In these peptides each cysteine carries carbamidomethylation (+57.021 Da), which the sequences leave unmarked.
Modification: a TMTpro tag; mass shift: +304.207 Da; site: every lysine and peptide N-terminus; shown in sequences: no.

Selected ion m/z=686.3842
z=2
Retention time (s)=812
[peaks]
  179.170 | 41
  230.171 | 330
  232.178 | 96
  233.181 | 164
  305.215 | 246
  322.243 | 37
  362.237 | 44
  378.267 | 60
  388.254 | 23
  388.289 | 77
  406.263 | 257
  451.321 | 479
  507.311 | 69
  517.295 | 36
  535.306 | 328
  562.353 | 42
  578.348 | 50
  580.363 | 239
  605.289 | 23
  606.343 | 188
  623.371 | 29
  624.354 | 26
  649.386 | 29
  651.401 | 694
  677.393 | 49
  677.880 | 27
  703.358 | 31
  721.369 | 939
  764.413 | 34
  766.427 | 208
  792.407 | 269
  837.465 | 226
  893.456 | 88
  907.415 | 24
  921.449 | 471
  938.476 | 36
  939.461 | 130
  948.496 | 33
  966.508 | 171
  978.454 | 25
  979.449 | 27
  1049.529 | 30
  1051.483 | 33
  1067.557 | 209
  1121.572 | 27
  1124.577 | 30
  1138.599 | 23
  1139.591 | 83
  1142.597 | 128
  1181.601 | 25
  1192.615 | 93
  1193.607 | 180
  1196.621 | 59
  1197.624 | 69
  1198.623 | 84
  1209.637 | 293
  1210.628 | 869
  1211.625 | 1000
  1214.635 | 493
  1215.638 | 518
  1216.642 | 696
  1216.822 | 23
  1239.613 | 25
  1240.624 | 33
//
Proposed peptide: TEADAEK (confident, 99%)
Modified residues: only the fixed ones
Error: -0.0 ppm
Bonds covered: 6 of 6
Protein's organism: Homo sapiens
Observed mass: 1370.754 Da
Order not fixed by the main ion series: none
Fragment ions: y1 (451.32); y2 (580.36); y3 (651.40); y4 (766.43); y5 (837.47); y6 (966.51); b1 (406.26); b2 (535.31); b3 (606.34); b4 (721.37); b5 (792.41); b6 (921.45); y2-H2O (562.35); y6-H2O (948.50); b2-H2O (517.30); b4-H2O (703.36); a1 (378.27); a2 (507.31); a3 (578.35); a5 (764.41); a6 (893.46); cleaved tag (305.22)

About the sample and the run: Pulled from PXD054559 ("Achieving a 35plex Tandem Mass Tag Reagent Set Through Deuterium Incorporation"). Organism(s): Homo sapiens. Proteins were cut into peptides with trypsin. Dissociation method: HCD.